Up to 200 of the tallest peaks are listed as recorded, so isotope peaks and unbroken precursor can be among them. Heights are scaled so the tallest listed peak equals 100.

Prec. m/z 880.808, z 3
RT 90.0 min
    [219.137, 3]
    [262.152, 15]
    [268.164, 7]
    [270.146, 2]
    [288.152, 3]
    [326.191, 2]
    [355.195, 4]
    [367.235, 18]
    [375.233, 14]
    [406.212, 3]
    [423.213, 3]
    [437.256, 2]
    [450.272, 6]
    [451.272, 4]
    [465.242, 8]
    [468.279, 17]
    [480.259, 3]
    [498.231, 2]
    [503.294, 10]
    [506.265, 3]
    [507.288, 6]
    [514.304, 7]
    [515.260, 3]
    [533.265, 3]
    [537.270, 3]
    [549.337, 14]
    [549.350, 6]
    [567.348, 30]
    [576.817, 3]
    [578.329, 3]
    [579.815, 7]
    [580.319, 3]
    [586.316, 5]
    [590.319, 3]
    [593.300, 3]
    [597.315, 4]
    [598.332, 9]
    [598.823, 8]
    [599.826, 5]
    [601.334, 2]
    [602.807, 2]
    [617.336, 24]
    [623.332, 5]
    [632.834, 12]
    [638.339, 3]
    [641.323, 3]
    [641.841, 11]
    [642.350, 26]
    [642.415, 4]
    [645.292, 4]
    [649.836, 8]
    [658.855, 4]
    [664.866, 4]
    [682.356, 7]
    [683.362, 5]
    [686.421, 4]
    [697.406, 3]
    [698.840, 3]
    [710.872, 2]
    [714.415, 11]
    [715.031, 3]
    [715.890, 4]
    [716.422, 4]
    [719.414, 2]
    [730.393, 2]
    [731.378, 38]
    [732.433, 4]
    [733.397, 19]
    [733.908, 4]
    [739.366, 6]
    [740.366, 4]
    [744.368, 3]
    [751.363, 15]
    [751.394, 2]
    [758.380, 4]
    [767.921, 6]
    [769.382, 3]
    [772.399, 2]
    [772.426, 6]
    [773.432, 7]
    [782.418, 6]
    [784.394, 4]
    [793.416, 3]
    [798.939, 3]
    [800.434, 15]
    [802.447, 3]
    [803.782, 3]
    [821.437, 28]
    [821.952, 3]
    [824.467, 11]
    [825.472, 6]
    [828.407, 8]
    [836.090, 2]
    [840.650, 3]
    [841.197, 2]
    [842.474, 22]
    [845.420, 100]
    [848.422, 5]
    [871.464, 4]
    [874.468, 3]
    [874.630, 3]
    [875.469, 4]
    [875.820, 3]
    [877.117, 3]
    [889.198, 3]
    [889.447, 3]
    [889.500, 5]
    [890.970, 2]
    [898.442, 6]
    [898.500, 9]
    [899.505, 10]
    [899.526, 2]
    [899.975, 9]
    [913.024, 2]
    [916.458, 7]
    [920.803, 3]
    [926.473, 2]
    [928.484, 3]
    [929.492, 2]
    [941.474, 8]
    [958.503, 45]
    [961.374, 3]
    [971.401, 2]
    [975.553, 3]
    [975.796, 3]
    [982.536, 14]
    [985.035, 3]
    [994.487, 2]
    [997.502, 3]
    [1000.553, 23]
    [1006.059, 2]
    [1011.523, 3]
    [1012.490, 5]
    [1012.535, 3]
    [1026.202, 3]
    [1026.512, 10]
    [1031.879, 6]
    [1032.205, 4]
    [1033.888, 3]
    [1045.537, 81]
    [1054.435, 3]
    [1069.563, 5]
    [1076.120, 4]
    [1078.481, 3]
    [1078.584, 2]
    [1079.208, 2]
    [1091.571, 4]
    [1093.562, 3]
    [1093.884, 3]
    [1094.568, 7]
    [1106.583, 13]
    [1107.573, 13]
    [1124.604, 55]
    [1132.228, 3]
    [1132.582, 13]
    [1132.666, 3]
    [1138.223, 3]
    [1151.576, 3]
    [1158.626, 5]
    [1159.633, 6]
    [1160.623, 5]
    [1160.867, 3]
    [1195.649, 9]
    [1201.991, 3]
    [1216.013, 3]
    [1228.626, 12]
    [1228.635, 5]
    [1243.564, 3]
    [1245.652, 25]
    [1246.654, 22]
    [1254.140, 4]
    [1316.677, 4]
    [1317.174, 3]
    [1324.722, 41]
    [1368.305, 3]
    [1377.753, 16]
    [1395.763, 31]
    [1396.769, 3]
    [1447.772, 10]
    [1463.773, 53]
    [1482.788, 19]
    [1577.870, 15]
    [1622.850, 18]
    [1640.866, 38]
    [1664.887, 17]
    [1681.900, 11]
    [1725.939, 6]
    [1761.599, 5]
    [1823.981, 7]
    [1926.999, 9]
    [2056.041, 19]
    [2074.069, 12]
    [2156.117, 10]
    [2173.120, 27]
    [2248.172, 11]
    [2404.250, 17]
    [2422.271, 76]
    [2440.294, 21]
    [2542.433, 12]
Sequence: SLPGIVFQGTPNLASLSLNNNQLSR 99%
Modified residues: none; Calculated mass: 2639.4031 Da; Matched intensity: 57%; Backbone bonds with an ion: 19 of 24; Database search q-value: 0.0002
Ions assigned: y7+ at 845.420; y9+ at 1045.537; y23-H2O+ at 2422.271; y8+ at 958.503; b13+ at 1324.722; y6+ at 731.378; y15+ at 1640.866; b14+ at 1395.763; b6+ at 567.348; y20+ at 2173.120; y11+ at 1245.652; y5+ at 617.336; b10+ at 1000.553; y11+ isotope at 1246.654; b8+ at 842.474; y23+ at 2440.294; y19-H2O+ at 2056.041; b15+ at 1482.788; y15-H2O+ at 1622.850; internal PGIV at 367.235; b5+ at 468.279; b17-H2O+ at 1664.887; b14-H2O+ at 1377.753; b16-H2O+ at 1577.870; y2+ at 262.152; y3+ at 375.233; b6-H2O+ at 549.337; b10-H2O+ at 982.536; y11-NH3+ at 1228.626; y19+ at 2074.069; b7+ at 714.415; b22-H2O+ at 2248.172; b8-H2O+ at 824.467; y20-NH3+ at 2156.117; y4+ at 503.294; b9+ at 899.505; y18+ at 1926.999; y17++ at 899.975; y12-H2O++ at 649.836; y7-NH3+ at 828.407; y8-NH3+ at 941.474; internal LPG at 268.164; internal PGIVF at 514.304; y10++ at 579.815; b8-H2O+ isotope at 825.472; y10+ isotope at 1159.633; b5-H2O+ at 450.272; y10+ at 1158.626; y11++ at 623.332; a7+ at 686.421; y12++ at 658.855; y12+ at 1316.677; b5-H2O+ isotope at 451.272; y16++ at 871.464; b4+ at 355.195; b14+ isotope at 1396.769; y7++ at 423.213; y10++ isotope at 580.319; y17-H2O++ at 890.970

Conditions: The enzyme used for digestion was trypsin. MS/MS acquired on timsTOF Pro.